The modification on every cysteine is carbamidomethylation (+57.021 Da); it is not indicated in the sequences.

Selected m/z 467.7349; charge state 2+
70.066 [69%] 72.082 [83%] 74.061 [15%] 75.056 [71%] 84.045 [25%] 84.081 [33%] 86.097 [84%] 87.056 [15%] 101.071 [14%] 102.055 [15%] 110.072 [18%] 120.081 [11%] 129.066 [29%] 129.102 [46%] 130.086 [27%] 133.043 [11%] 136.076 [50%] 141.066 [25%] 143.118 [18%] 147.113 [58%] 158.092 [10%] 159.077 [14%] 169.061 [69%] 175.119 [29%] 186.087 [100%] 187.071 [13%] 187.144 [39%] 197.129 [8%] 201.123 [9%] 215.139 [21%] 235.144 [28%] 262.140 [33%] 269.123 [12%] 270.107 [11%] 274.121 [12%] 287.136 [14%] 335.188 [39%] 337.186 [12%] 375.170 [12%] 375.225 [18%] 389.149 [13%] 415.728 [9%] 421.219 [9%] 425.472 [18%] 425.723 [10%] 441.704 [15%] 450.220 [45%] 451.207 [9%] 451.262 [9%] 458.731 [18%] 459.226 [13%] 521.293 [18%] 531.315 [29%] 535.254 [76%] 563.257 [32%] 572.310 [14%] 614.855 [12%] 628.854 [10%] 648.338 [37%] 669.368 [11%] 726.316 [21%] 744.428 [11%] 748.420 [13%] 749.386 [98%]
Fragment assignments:
147.113 y_1
262.140 y_2
375.225 y_3
535.254 y_4
648.338 y_5
749.386 y_6
186.087 b_2
287.136 b_3
129.102 y_1-H2O
130.086 y_1-NH3
169.061 b_2-NH3
269.123 b_3-H2O
270.107 b_3-NH3
158.092 a_2
458.731 parent-H2O++
459.226 parent-NH3++
375.170 internal-TIC
389.149 internal-CID
74.061 imm. T
84.045 imm. Q-NH3
84.081 imm. K-NH3
86.097 imm. L/I
101.071 imm. Q
133.043 imm. C(cam)
Sequence: GQTICIDK - strong; or ANTLCIDK - very weak
More than one sequence is compatible with the scan.
PTMs: only the fixed ones
Molecular formula: C38H67N11O14S
Precursor mass error: -4.0 ppm
Intensity explained: 48%
Bonds covered: 6 of 7

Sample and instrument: The material is from Homo sapiens. Protein digestion was performed with trypsin. The fragments were produced by HCD.